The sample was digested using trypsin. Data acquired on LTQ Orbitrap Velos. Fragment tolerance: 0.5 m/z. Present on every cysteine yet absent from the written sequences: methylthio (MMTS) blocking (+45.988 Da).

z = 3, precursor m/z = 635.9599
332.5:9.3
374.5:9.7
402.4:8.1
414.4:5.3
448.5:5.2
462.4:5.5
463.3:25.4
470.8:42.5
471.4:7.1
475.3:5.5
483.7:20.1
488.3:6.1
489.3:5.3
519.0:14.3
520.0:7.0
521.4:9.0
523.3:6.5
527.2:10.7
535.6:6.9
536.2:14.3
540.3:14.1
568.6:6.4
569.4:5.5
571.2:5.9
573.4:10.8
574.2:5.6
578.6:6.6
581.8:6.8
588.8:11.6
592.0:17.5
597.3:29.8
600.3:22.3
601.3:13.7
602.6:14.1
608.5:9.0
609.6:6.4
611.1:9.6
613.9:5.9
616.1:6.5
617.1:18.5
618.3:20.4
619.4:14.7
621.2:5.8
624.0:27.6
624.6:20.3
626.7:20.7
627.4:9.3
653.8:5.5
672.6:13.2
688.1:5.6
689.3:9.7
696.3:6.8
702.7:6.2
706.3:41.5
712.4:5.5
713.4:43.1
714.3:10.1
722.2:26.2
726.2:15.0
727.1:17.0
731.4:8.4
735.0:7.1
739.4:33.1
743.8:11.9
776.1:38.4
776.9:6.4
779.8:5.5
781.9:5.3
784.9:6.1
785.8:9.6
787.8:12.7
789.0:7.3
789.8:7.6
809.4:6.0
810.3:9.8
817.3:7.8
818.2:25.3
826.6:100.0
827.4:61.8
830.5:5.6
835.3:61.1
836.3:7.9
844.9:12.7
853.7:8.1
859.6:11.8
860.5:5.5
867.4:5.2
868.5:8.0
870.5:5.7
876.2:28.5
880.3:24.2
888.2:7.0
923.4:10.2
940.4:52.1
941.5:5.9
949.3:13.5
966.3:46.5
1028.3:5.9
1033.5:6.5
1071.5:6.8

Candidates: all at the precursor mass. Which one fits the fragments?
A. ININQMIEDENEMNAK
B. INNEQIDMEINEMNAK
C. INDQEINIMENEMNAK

INDQEINIMENEMNAK, candidate C. Per candidate, the matched b and y ions number 11 for A, 10 for B and 17 for C.

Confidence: very strong
Labelled peaks:
mz,ion
835.3,y7
940.4,b8
966.3,y8
713.4,b6
470.8,b8 2+
706.3,y6
597.3,y10 2+
722.2,b12 2+
463.3,y4
880.3,b15 2+
600.3,b5
483.7,y8 2+
592.0,b10-H2O 2+ or y5
536.2,b9 2+
540.3,y9 2+
787.8,b13 2+
844.9,b14 2+
714.3,b6 13C
810.3,b7-NH3
836.3,y7 13C
1071.5,b9
696.3,b6-NH3
941.5,b8 13C
653.8,y11 2+